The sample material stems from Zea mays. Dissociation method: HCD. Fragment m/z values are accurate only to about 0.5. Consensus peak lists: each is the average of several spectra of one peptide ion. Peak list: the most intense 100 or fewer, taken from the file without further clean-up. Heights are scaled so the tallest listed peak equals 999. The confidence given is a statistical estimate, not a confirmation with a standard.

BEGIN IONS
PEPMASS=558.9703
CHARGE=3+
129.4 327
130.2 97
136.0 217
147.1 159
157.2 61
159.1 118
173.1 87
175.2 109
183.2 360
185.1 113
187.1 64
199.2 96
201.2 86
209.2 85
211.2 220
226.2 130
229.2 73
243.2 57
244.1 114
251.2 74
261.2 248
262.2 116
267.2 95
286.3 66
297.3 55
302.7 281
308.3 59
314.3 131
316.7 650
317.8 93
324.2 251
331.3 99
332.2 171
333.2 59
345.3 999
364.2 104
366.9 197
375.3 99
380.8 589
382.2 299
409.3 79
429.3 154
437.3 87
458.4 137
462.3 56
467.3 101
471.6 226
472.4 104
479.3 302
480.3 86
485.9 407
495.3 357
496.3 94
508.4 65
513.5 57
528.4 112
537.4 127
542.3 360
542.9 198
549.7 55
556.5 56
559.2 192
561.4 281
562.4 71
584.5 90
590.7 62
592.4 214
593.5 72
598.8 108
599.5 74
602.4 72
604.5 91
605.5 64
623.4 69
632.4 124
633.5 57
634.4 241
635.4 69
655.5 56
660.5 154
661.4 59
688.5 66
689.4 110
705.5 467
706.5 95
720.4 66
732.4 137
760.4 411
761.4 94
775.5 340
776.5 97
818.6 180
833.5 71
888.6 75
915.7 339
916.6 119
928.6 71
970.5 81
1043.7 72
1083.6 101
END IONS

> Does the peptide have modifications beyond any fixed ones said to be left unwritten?
The answer is no.

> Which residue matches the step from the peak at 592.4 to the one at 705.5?
Difference 113.1, in line with leucine or isoleucine (L/I) (residue mass 113.1).

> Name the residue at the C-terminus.
K (lysine).

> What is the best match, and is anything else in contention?
- HEDLHGAPILIFANK	0.99

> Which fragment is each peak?
mz,ion
147.1,y1
243.2,y2-H2O
261.2,y2
267.2,b2
314.3,y3-H2O
316.7,b5^2
332.2,y3
345.3,b6^2
364.2,b3-H2O
380.8,b7^2
382.2,b3
429.3,b8^2
458.4,y8^2
462.3,y4-NH3
467.3,a4
479.3,y4
480.3,y4 iso1
485.9,b9^2
495.3,b4
496.3,b4 iso1
542.3,b10^2
592.4,y5
593.5,y5 iso1
598.8,b11^2
632.4,b5
633.5,b5 iso1
688.5,y6-NH3
689.4,b6
705.5,y6
706.5,y6 iso1
760.4,b7
761.4,b7 iso1
818.6,y7
915.7,y8
916.6,y8 iso1
970.5,b9
1043.7,y10
1083.6,b10

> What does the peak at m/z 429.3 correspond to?
Peak at m/z 429.3, assigned b8^2: the first 8 residues (HEDLHGAP), charge 2+.

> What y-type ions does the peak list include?
y1, y2, y3, y4, y5, y6, y7, y8 and y10.